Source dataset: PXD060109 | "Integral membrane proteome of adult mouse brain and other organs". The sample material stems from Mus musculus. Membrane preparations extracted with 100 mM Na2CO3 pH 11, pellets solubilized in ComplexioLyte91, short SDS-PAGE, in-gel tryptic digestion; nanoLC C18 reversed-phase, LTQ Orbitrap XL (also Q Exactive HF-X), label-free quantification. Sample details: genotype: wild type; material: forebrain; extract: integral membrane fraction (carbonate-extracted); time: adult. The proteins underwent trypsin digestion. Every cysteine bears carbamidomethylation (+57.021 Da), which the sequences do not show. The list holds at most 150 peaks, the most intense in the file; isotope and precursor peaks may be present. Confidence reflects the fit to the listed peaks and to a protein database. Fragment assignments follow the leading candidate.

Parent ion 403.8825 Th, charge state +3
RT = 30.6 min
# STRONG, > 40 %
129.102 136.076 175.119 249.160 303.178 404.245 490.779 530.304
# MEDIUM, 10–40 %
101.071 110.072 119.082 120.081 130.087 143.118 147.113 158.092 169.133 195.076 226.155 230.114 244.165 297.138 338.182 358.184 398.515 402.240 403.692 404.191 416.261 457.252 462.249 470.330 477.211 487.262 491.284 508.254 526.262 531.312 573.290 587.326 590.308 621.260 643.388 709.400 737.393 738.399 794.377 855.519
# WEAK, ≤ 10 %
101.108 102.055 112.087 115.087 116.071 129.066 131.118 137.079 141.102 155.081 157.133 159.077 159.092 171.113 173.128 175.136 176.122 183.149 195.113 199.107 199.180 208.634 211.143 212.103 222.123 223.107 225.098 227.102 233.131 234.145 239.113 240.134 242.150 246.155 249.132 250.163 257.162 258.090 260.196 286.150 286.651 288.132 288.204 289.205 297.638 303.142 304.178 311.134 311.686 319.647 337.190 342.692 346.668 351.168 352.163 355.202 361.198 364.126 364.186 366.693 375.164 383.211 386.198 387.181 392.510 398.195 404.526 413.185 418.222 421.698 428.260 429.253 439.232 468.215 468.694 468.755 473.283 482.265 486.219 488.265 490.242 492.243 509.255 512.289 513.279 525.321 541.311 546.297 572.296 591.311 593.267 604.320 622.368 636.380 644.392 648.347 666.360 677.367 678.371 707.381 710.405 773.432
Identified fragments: {"175.119": "y1", "246.155": "y2", "303.178": "y3", "416.261": "y4", "208.634": "y4²⁺", "473.283": "y5", "530.304": "y6", "587.326": "y7", "342.692": "y8²⁺", "338.182": "b3", "439.232": "b4", "526.262": "b5", "794.377": "b9", "158.092": "y1-NH3", "286.150": "y3-NH3", "513.279": "y6-NH3", "508.254": "b5-H2O", "173.128": "a2", "212.103": "internal PGG", "242.150": "internal LGA", "110.072": "imm. H", "112.087": "imm. R-NH3", "176.122": "y1 isotope", "304.178": "y3 isotope", "509.255": "b5-H2O isotope", "531.312": "y6 isotope"}
Proposed peptide: TVHTSPGGGLGAR
Assignment confidence: near certain
Mods: none
Elemental formula: C50H84N18O17
Mass error: -0.4 ppm
Matched intensity: 23%
Taxon: Mus musculus
Observed mass: 1208.626 Da
Stretches of unproven order: T1-H3